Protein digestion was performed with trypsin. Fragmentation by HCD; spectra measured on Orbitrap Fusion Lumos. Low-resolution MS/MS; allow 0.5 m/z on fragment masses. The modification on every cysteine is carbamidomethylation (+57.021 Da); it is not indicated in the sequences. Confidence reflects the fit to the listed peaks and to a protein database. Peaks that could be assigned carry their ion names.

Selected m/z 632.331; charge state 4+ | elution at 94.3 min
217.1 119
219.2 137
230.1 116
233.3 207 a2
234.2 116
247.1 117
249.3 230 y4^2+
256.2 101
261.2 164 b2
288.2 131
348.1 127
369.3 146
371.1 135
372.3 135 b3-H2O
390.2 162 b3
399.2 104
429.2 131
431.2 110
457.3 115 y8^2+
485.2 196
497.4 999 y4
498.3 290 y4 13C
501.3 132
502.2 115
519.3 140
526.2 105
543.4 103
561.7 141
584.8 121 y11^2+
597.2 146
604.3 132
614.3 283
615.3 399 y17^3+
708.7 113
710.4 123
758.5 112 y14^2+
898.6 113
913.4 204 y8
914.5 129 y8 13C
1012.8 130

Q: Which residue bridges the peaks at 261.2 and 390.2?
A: The residue matching the gap of 129.0 is glutamate (E), residue mass 129.0.

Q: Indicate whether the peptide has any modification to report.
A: No.

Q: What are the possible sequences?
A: FLEYETDLTFVGVVGMLDPPRK
Conf.: very high, 99%

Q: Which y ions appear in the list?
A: y4, y8, y11, y14 and y17.

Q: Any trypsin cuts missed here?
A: Yes, 1: after R21.

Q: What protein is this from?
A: Sarcoplasmic/endoplasmic reticulum calcium ATPase 1 (ATP2A1, O14983), residues 584 to 605.